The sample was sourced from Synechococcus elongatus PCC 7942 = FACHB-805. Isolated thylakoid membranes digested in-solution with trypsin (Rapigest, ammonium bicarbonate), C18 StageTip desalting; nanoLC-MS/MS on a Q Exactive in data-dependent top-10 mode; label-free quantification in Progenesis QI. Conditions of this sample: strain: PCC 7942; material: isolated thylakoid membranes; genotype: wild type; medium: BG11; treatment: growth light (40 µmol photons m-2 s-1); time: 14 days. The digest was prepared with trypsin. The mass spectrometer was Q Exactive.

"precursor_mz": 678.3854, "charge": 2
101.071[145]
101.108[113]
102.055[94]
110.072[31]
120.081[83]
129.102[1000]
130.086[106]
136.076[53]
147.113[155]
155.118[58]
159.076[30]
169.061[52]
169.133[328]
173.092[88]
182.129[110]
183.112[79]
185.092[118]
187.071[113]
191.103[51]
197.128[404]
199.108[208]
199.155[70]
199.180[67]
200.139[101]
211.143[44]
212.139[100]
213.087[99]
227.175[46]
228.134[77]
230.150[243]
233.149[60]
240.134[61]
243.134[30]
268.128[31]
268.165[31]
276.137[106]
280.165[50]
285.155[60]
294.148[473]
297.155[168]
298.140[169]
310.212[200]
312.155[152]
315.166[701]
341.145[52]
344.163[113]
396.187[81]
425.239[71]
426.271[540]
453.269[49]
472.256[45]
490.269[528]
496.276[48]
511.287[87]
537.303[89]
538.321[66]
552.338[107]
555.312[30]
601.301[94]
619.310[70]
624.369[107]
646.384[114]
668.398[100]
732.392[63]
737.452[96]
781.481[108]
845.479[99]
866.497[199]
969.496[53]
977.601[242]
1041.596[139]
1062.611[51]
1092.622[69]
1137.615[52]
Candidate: KADPVLLEPVM[Oxidation]K (99%)
Modifications: oxidation on M11
Theoretical neutral mass: 1354.7530 Da
Mass error: +2.4 ppm
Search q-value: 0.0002
Protein's organism: Synechococcus elongatus
Neutral mass: 1354.756 Da
Assigned peaks: 101.108 [a1]; 102.055 [imm E]; 129.102 [y1-H2O]; 130.086 [y1-NH3]; 147.113 [y1]; 182.129 [b2-H2O]; 183.112 [b2-NH3]; 200.139 [b2]; 230.150 [y2-CH4SO]; 276.137 [y2-H2O]; 294.148 [y2]; 297.155 [b3-H2O]; 298.140 [b3-NH3]; 310.212 [PVL internal]; 312.155 [DPV internal]; 315.166 [b3]; 344.163 [PVM[Oxidation] internal]; 425.239 [b8-NH3^2]; 426.271 [y4-CH4SO]; 453.269 [LLEP internal]; 472.256 [y4-H2O]; 490.269 [y4]; 511.287 [b5]; 552.338 [PVLLE internal]; 555.312 [y5-CH4SO]; 601.301 [y5-H2O]; 619.310 [y5]; 624.369 [b6]; 646.384 [prec-CH4SO^2]; 668.398 [y6-CH4SO]; 732.392 [y6]; 737.452 [b7]; 781.481 [y7-CH4SO]; 845.479 [y7]; 866.497 [b8]; 977.601 [y9-CH4SO]; 1041.596 [y9]; 1062.611 [b10]; 1092.622 [y10-CH4SO]